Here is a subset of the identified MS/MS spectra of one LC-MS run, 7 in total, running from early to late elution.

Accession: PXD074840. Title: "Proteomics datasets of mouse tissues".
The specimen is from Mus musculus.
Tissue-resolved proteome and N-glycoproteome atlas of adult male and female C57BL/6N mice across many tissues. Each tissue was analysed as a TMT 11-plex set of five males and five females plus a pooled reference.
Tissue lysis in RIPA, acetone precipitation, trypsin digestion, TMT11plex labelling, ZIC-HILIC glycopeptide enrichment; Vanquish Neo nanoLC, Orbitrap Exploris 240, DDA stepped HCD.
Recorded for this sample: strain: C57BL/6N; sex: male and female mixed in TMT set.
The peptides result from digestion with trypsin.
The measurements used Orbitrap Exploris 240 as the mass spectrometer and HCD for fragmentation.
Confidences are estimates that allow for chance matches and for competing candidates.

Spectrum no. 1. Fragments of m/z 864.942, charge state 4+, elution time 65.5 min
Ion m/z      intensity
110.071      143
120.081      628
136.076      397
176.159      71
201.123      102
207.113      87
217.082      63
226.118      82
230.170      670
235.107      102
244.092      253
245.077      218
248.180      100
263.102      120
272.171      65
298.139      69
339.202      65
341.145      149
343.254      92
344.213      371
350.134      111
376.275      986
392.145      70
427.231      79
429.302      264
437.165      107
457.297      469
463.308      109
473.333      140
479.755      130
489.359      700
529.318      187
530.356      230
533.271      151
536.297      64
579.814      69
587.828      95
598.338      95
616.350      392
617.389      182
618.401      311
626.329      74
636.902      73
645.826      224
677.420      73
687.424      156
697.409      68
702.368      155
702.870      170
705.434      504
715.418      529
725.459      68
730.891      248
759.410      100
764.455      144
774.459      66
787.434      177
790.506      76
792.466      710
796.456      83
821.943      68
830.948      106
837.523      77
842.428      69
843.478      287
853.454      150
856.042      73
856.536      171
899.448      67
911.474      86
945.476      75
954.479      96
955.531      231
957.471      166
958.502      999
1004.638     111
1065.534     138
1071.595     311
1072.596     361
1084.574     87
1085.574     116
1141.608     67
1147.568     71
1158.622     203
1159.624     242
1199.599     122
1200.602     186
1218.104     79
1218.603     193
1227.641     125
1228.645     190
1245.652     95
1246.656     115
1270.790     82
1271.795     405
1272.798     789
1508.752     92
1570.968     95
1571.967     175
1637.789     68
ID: [TMT6plex]-MQHLNPDPQLIPDQITTDVNPEC[Carbamidomethyl]LVSPR (0.90)
Peak labels: 110.071 is imm H, 230.170 is intact tag, 272.171 is y2, 427.231 is b5^2+, 533.271 is b7^2+, 598.338 is a3, 626.329 is b3, 645.826 is b9^2+, 702.368 is b10^2+, 702.870 is b10^2+ isotope, 853.454 is b5, 1065.534 is b7
Probably mixed in: [TMT6plex]-LGESVQDLSSFDEYSSELK[TMT6plex] (3+), giving 376.275 is y1, 489.359 is y2, 529.318 is b3, 616.350 is b4, 618.401 is y3, 705.434 is y4, 715.418 is b5, 792.466 is y5, 843.478 is b6, 955.531 is y6, 958.502 is b7, 1084.574 is y7, 1158.622 is b9, 1199.599 is y8, 1245.652 is b10

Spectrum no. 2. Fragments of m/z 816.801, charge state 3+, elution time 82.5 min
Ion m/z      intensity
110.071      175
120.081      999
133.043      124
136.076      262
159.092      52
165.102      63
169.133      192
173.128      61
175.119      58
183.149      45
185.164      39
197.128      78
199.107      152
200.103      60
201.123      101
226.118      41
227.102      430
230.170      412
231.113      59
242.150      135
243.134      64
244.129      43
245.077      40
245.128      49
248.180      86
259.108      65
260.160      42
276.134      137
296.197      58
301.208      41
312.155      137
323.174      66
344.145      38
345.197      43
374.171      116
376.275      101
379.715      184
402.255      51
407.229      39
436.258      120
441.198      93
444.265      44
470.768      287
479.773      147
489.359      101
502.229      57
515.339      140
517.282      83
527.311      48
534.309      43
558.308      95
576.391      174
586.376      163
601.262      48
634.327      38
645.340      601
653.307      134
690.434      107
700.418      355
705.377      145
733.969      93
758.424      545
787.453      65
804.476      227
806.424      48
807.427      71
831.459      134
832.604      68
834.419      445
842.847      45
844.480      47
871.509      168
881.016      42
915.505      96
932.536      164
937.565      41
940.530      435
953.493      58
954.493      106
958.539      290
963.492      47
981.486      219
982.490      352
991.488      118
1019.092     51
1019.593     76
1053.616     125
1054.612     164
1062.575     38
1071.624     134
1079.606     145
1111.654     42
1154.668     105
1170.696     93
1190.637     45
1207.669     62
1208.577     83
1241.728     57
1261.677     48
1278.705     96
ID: [TMT6plex]-ASEQILSLVAQFQNNSK[TMT6plex]L (0.99)
Peak labels: 120.081 is imm F, 230.170 is intact tag, 301.208 is b1, 489.359 is y2, 517.282 is b3, 576.391 is y3, 645.340 is b4, 690.434 is y4, 758.424 is b5, 787.453 is y5-NH3, 804.476 is y5, 871.509 is b6, 915.505 is y6-NH3, 932.536 is y6, 940.530 is b7-H2O, 958.539 is b7, 1053.616 is b8-H2O, 1054.612 is b8-H2O isotope, 1062.575 is y7-NH3, 1071.624 is b8, 1079.606 is y7, 1170.696 is b9, 1190.637 is y8-NH3, 1207.669 is y8, 1241.728 is b10, 1261.677 is y9-NH3, 1278.705 is y9
Probably mixed in: [TMT6plex]-ATIANMC[Carbamidomethyl]PEYGATAAFFPVDEVSIAYLLQTGREEDK[TMT6plex]VK[TMT6plex] (6+), giving 376.275 is y1, 402.255 is b2, 515.339 is b3, 586.376 is b4, 700.418 is b5, 831.459 is b6, 832.604 is y3, 991.488 is b7

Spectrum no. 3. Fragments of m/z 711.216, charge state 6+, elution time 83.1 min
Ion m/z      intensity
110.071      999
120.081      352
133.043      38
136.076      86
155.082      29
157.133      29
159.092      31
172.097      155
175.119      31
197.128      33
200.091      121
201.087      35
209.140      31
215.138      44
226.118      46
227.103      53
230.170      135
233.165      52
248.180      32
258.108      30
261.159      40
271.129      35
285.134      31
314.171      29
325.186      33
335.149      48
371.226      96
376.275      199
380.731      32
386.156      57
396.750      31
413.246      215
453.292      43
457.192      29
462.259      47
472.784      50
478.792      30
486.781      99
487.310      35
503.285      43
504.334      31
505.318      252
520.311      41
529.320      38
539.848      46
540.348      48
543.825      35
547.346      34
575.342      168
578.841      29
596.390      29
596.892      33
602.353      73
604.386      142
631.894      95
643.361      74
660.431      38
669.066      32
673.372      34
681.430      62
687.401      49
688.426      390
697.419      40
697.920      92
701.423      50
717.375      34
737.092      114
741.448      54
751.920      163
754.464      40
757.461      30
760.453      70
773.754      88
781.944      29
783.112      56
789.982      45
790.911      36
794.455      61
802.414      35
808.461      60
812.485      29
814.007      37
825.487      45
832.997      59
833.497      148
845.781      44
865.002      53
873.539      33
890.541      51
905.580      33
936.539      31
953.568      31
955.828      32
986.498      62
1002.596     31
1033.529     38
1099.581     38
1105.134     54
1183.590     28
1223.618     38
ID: [TMT6plex]-MTLLHFLAELC[Carbamidomethyl]ENDHPEVLK[TMT6plex]FPDELAHVEK[TMT6plex] (0.90)
Peak labels: 110.071 is imm H, 120.081 is imm F, 133.043 is imm C(cam), 197.128 is internal TL-H2O, 201.087 is internal AE, 215.138 is internal TL, 227.103 is internal PE, 230.170 is intact tag, 233.165 is internal FL-CO, 261.159 is internal FL, 285.134 is internal HF, 314.171 is internal LAE, 371.226 is y4^2+, 376.275 is y1, 413.246 is b5^2+, 462.259 is b2, 486.781 is b6^2+, 487.310 is y2-H2O, 505.318 is y2, 547.346 is a3, 575.342 is b3, 578.841 is b8^2+, 604.386 is y3, 643.361 is b9^2+, 660.431 is a4, 688.426 is b4, 737.092 is y15^3+, 741.448 is y4, 812.485 is y5, 825.487 is b5, 1105.134 is y15^2+

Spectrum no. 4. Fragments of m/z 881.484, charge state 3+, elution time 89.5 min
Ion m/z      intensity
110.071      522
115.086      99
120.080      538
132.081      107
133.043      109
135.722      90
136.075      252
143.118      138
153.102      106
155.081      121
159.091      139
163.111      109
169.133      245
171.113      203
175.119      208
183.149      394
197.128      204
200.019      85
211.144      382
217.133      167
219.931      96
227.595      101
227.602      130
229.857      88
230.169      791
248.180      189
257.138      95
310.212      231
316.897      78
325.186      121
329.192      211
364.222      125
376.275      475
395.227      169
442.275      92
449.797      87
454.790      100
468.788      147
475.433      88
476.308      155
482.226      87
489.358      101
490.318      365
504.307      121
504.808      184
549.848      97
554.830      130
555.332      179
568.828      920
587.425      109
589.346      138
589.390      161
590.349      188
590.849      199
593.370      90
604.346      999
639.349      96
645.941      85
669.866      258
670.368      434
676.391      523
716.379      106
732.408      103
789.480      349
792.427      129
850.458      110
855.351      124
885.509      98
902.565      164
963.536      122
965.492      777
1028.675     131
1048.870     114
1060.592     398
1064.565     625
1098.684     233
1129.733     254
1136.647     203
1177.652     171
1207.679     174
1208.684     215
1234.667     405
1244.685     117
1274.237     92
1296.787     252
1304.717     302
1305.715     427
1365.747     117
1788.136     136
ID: [TMT6plex]-K[TMT6plex]WYAEAMPFPLNFFLPGR (0.99)
Peak labels: 120.080 is imm F, 136.075 is imm Y, 159.091 is imm W, 175.119 is y1, 230.169 is intact tag, 325.186 is internal PLN, 329.192 is y3, 442.275 is y4, 468.788 is b3^2+, 504.307 is b4^2+, 568.828 is b5^2+, 587.425 is b1, 589.346 is y5, 604.346 is b6^2+, 669.866 is b7^2+, 716.379 is internal PFPLNF, 732.408 is internal PLNFFL, 850.458 is y7, 963.536 is y8, 1060.592 is y9, 1136.647 is b5, 1207.679 is b6, 1208.684 is b6 isotope, 1234.667 is b17^2+, 1304.717 is y11, 1305.715 is y11 isotope
Probably mixed in: [TMT6plex]-VFLSC[Carbamidomethyl]EVIGIPTPVLIWNK[TMT6plex] (3+), giving 376.275 is y1, 476.308 is b2, 490.318 is y2, 589.390 is b3, 789.480 is y4, 902.565 is y5, 965.492 is b6, 1064.565 is b7, 1098.684 is y7, 1177.652 is b8, 1296.787 is y9

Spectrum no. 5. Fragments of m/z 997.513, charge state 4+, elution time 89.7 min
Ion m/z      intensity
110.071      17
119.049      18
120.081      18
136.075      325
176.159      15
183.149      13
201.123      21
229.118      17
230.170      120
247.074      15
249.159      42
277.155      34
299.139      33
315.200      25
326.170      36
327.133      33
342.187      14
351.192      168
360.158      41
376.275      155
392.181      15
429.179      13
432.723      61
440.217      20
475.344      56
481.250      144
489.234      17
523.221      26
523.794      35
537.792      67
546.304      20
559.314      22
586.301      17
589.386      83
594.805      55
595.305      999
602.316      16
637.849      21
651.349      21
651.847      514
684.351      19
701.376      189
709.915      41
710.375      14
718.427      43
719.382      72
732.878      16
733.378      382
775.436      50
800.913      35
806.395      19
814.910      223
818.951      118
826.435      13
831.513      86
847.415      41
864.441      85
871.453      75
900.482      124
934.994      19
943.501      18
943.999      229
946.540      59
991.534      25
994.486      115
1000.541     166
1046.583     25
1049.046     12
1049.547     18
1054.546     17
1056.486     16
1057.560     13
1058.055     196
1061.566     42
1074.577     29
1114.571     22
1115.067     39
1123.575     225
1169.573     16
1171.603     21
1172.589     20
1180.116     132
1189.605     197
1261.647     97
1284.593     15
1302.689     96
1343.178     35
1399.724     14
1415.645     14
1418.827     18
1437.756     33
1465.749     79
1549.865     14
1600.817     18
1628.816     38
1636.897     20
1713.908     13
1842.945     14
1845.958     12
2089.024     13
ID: [TMT6plex]-RAEDYPIDLYYLMDLSYSMK[TMT6plex]DDLENVK[TMT6plex] (0.99)
Peak labels: 136.075 is imm Y, 201.123 is internal LS, 229.118 is internal ID, 230.170 is intact tag, 247.074 is internal MD, 249.159 is internal LY-CO, 277.155 is internal LY, 299.139 is internal YY-CO, 326.170 is internal PID, 327.133 is internal YY, 342.187 is b4-H2O^2+, 351.192 is b4^2+, 360.158 is internal LMD, 376.275 is y1, 392.181 is internal DLY, 432.723 is b5^2+, 440.217 is internal LYY, 475.344 is y2, 481.250 is b6^2+, 489.234 is internal DYPI, 523.221 is internal YLMD, 537.792 is b7^2+, 546.304 is y10^3+, 586.301 is b8-H2O^2+, 589.386 is y3, 595.305 is b8^2+, 602.316 is internal PIDLY, 651.847 is b9^2+, 684.351 is b4-NH3, 701.376 is b4, 709.915 is y8^2+, 718.427 is y4, 733.378 is b10^2+, 775.436 is y9^2+, 806.395 is b11-NH3^2+, 814.910 is b11^2+, 818.951 is y10^2+, 831.513 is y5, 847.415 is b5-NH3, 864.441 is b5, 871.453 is b12^2+, 900.482 is y11^2+, 934.994 is y12-H2O^2+, 943.999 is y12^2+, 946.540 is y6, 991.534 is y13-H2O^2+, 994.486 is b14^2+, 1000.541 is y13^2+, 1046.583 is a7, 1049.046 is y14-H2O^2+, 1049.547 is y14-NH3^2+, 1057.560 is b7-NH3, 1058.055 is y14^2+, 1061.566 is y7, 1074.577 is b7, 1114.571 is y15-H2O^2+, 1115.067 is y15-NH3^2+, 1123.575 is y15^2+, 1171.603 is b8-H2O, 1180.116 is y16^2+, 1189.605 is b8, 1261.647 is y17^2+, 1302.689 is b9, 1343.178 is y18^2+, 1399.724 is y19^2+, 1418.827 is y8, 1437.756 is a10, 1465.749 is b10, 1549.865 is y9, 1600.817 is a11, 1628.816 is b11, 1636.897 is y10

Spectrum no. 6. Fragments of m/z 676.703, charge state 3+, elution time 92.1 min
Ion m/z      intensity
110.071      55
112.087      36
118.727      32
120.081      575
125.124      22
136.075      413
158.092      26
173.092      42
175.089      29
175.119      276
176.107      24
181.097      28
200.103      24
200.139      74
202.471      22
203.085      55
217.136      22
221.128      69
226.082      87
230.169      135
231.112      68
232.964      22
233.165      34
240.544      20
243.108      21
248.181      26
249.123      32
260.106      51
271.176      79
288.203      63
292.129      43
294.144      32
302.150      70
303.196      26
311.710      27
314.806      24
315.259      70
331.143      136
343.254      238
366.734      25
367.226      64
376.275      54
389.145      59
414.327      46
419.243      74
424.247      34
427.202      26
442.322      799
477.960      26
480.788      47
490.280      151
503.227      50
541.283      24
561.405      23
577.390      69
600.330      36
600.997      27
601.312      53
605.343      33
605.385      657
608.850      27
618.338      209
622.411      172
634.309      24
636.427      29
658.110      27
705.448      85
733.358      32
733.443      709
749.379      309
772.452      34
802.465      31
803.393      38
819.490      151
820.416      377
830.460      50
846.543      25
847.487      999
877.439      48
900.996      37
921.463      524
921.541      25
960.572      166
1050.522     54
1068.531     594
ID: [TMT6plex]-LVYQNIFTAMQAMIR (0.99)
Peak labels: 112.087 is imm R-NH3, 120.081 is imm F, 136.075 is imm Y, 158.092 is y1-NH3, 173.092 is internal TA, 175.089 is internal AM-CO, 175.119 is y1, 200.103 is internal QA, 203.085 is internal AM, 221.128 is internal FT-CO, 230.169 is intact tag, 231.112 is internal FT-H2O, 243.108 is internal QN, 249.123 is internal FT, 260.106 is internal MQ, 271.176 is y2-NH3, 288.203 is y2, 292.129 is internal YQ, 315.259 is a1, 331.143 is internal AMQ, 343.254 is b1, 414.327 is a2, 419.243 is y3, 442.322 is b2, 490.280 is y4, 577.390 is a3, 601.312 is y5-NH3, 605.385 is b3, 618.338 is y5, 705.448 is a4, 733.443 is b4, 749.379 is y6, 803.393 is y7-NH3, 819.490 is a5, 820.416 is y7, 830.460 is b5-NH3, 847.487 is b5, 921.463 is y8, 960.572 is b6, 1050.522 is y9-H2O, 1068.531 is y9

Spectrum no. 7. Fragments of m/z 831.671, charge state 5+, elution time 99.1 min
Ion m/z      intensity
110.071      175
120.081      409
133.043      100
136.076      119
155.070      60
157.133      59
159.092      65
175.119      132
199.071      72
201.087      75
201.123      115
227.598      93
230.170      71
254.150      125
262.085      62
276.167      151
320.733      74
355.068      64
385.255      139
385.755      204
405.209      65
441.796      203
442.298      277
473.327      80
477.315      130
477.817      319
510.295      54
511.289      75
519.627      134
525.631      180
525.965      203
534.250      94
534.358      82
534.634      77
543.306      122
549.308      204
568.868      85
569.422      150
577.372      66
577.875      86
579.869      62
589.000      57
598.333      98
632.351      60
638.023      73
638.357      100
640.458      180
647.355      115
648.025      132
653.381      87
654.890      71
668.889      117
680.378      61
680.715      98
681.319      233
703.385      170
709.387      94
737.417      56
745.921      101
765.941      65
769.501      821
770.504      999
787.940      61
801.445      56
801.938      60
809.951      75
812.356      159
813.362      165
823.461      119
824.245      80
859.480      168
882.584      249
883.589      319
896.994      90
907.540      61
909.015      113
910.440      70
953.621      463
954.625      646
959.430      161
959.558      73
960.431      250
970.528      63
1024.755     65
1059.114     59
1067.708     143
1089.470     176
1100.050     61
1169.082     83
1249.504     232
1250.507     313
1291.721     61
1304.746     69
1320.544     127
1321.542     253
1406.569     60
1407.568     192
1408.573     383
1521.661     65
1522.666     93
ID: [TMT6plex]-K[TMT6plex]IVEFTC[Carbamidomethyl]HTAFFVSIVVVQWADLVIC[Carbamidomethyl]K[TMT6plex]TR (0.99)
Peak labels: 110.071 is imm H, 120.081 is imm F, 133.043 is imm C(cam), 159.092 is imm W, 175.119 is y1, 230.170 is intact tag, 276.167 is y2, 525.631 is b9^3+, 525.965 is b9^3+ isotope, 549.308 is b10^3+, 579.869 is b6-H2O^2+, 598.333 is b11^3+, 647.355 is b12^3+, 668.889 is b7^2+, 680.378 is b13^3+, 680.715 is b13^3+ isotope, 709.387 is b14^3+, 737.417 is b8^2+, 745.921 is y10^2+, 787.940 is b9^2+, 809.951 is y11^2+, 823.461 is b10^2+, 859.480 is y12^2+, 896.994 is b11^2+, 909.015 is y13^2+, 970.528 is b12^2+, 1304.746 is y9